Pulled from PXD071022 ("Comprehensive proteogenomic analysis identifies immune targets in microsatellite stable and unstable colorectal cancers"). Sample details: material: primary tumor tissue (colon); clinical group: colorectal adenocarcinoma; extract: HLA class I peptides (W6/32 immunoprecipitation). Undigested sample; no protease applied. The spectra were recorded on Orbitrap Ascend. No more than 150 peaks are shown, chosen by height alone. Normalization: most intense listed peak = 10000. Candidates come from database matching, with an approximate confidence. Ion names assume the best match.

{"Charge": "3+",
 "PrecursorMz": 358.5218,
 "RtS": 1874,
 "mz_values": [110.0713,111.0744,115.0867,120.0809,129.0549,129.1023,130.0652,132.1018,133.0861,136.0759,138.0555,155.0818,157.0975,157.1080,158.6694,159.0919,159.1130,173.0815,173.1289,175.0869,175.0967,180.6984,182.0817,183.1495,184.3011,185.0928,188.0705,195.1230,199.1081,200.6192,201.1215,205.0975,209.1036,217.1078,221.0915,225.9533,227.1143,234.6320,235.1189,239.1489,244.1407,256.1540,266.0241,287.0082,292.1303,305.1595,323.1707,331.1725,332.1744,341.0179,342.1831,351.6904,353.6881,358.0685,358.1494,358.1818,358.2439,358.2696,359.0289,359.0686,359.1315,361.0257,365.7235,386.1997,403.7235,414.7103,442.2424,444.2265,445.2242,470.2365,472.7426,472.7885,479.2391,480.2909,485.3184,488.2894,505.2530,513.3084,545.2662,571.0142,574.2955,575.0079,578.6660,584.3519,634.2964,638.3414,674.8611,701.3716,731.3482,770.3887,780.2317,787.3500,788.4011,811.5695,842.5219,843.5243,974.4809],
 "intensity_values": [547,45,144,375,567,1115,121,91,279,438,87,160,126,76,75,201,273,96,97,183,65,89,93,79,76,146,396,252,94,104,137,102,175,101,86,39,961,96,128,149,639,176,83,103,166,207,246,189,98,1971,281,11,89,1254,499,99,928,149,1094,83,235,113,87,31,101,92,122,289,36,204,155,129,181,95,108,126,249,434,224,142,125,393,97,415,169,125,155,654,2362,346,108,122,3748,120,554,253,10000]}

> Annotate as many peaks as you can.
205.0975 (y1 +W), 292.1303 (y2 +S), 505.2530 (y4 +GR), 634.2964 (y5 +E), 731.3482 (y6 +P), 444.2265 (y7^2+ +R), 974.4809 (y8 +S), 159.1130 (a2), 244.1407 (int(SR)), 470.2365 (int(SRPE)), 159.0919 (Imm-W)

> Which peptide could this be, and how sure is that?
VSRPEGRSW (0.99)

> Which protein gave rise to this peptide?
PDZ and LIM domain protein 4 (PDLIM4, P50479), residues 80 to 88.